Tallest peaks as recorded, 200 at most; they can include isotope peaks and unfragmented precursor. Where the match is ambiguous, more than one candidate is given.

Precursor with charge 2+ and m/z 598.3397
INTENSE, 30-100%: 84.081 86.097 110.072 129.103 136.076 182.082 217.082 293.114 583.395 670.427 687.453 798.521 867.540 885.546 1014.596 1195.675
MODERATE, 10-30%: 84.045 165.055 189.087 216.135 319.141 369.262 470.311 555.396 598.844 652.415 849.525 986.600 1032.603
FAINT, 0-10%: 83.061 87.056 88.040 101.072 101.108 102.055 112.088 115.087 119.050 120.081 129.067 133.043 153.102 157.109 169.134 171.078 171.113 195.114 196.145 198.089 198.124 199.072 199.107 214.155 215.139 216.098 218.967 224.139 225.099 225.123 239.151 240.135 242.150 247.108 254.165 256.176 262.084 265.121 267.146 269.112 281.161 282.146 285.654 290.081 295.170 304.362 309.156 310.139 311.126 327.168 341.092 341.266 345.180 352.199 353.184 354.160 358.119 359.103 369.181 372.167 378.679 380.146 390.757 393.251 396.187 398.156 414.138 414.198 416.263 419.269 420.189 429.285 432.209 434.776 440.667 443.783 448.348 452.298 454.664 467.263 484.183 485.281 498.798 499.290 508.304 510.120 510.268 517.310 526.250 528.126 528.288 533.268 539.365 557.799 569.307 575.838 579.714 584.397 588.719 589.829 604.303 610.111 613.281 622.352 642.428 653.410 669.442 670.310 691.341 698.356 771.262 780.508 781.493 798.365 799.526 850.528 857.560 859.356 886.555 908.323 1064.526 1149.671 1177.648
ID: RVITISKSEY - very high
Modifications: none | Mass error: +3.4 ppm | Matched intensity: 65% | Bonds covered: 8 of 9 | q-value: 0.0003 | Protein match: Mitotic checkpoint serine/threonine-protein kinase BUB1 (BUB1, O43683) | Residues: 210-219 | Residues the ladder does not order: R1-V2
Assigned peaks:
84.045 → E-H2O immonium
84.081 → K-NH3 immonium
86.097 → L/I immonium
101.108 → K immonium
102.055 → E immonium
112.088 → R-NH3 immonium
136.076 → Y immonium
182.082 → y1
189.087 → int SE-CO
198.124 → int SK-H2O
199.072 → int SE-H2O
215.139 → int IT
216.135 → int SK
217.082 → int SE
239.151 → b2-NH3
256.176 → b2
293.114 → y2-H2O
311.126 → y2
327.168 → int KSE-H2O
341.266 → a3
345.180 → int KSE
369.262 → b3
380.146 → y3-H2O
390.757 → b7-H2O++
398.156 → y3
432.209 → int SKSE
452.298 → b4-H2O
470.311 → b4
498.798 → b9-H2O++
499.290 → b9-NH3++
526.250 → y4
555.396 → a5
583.395 → b5
584.397 → b5 13C
589.829 → parent-NH3++
613.281 → y5
642.428 → a6
652.415 → b6-H2O
670.427 → b6
780.508 → b7-H2O
781.493 → b7-NH3
798.521 → b7
799.526 → b7 13C
857.560 → a8
867.540 → b8-H2O
885.546 → b8
886.555 → b8 13C
986.600 → a9
1014.596 → b9
1195.675 → parent

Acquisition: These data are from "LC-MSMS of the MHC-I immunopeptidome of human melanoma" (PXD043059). In terms of species, the sample is from Homo sapiens. Sample conditions: extract: MHC class I immunoprecipitated peptides. Sample preparation did not include digestion with a protease. MS/MS acquired on orbitrap.